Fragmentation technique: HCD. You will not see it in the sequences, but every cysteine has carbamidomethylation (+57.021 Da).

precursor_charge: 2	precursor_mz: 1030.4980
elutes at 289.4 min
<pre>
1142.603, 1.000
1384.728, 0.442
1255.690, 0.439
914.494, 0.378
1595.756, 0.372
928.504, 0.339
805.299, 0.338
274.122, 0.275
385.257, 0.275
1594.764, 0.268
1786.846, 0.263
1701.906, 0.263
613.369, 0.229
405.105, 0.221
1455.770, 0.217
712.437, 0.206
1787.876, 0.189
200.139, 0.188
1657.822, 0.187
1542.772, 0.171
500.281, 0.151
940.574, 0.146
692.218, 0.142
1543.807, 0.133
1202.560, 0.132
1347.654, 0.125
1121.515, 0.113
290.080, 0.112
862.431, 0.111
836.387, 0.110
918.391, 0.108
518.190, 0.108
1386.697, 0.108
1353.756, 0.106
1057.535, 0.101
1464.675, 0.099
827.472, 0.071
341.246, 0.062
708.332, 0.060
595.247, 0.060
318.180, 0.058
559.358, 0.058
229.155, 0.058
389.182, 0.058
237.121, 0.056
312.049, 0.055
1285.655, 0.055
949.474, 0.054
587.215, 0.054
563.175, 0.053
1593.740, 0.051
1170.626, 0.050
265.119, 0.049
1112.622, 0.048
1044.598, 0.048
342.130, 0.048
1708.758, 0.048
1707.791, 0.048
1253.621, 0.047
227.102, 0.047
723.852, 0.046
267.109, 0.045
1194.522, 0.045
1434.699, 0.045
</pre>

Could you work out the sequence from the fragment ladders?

At charge 2+, a precursor m/z of 1030.4980 gives a neutral mass of 2058.981 Da.

y series from the C-terminal end, starting value H2O + H+ (19.018):
y2 229.155: +210.137 = a mass that would fit L/I + P
y3 385.257: +156.102 = R
y4 500.281: +115.024 = D
y5 613.369: +113.088 = L/I
y6 712.437: +99.068 = V
y7 827.472: +115.035 = D
y8 914.494: +87.022 = S
y10 1142.603: +228.109 = a mass that would fit D + L/I, or E + V, or M + P
y11 1255.690: +113.087 = L/I
y12 1384.728: +129.038 = E
y13 1455.770: +71.042 = A
y15 1657.822: +202.052 = a mass that would fit D + S
y16 1786.846: +129.024 = E
The gap from the last y ion to the whole peptide (MH+) is 273.14, which corresponds to unidentified residues

b ions, from the N-terminus, starting at a proton (1.007):
b2 274.122: +273.115 = a mass that would fit C(+57.02) + L/I, or S + W
b4 518.190: +244.068 = a mass that would fit D + E
b? 805.299: +287.109 = a mass that would fit T + W
b? 918.391: +113.092 = L/I

Joining the ladders at b 518.190 and y 1657.822: 115.02 = D
Joining the ladders at b 518.190 and y 1455.770: 87.04 = S

That gives <273.115>EDSAEL<228.109>SDVLDR<210.137>; these steps do not settle the rest. I and L are not distinguished.

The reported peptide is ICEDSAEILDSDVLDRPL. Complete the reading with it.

273.115 Da is IC[Carbamidomethyl], whose residues add up to 273.115.
228.109 Da is LD, whose residues add up to 228.111.
210.137 Da is PL, whose residues add up to 210.137.
Its calculated mass is 2058.978 Da, and the precursor gives 2058.981.

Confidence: 0.99
Labelled peaks: y2 +PL = 229.155, y3 +R = 385.257, y4 +D = 500.281, y5 +L = 613.369, y6 +V = 712.437, y7 +D = 827.472, y8 +S = 914.494, y10 +LD = 1142.603, y11 +I = 1255.690, y12 +E = 1384.728, y13 +A = 1455.770, y15 +DS = 1657.822, y16 +E = 1786.846, b2 +IC = 274.122, b4 +ED = 518.190, b7 +SAE = 805.299, b8 +I = 918.391, b5-H2O = 587.215, int(CE) = 290.080, int(CED) = 405.105